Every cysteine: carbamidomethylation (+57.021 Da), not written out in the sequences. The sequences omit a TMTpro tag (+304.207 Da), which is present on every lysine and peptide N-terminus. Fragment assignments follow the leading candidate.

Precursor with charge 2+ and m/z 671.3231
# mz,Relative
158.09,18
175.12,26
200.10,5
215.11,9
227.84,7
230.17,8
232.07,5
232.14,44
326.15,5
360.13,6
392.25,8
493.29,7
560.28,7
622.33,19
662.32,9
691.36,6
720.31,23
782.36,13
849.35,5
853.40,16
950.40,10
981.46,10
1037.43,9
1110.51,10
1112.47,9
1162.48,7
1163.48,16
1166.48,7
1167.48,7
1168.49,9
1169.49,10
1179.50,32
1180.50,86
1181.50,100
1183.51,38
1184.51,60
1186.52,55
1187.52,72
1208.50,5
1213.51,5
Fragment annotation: 175.12 = y(1) +R | 232.14 = y(2) +G | 560.28 = y(5) +AQE | 720.31 = y(6) +C | 849.35 = y(7) +E | 950.40 = y(8) +T | 392.25 = b(1) +S | 493.29 = b(2) +T | 622.33 = b(3) +E | 782.36 = b(4) +C | 853.40 = b(5) +A | 981.46 = b(6) +Q | 1110.51 = b(7) +E | 158.09 = y(1)-NH3 | 215.11 = y(2)-NH3 | 662.32 = precursor-H2O(2+) | 360.13 = int(CAQ)
Candidates:
* STECAQEGR, probability 0.99
Mods: only the fixed ones; Error: +0.1 ppm; Explained intensity: 30%; Bond coverage: 8 of 8; Order not fixed by the main ion series: none

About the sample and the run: The origin of the sample is Homo sapiens. Sample details: method: TMTpro 18-plex, Orbitrap HCD MS2. The protease used was trypsin. Peptide fragmentation: HCD.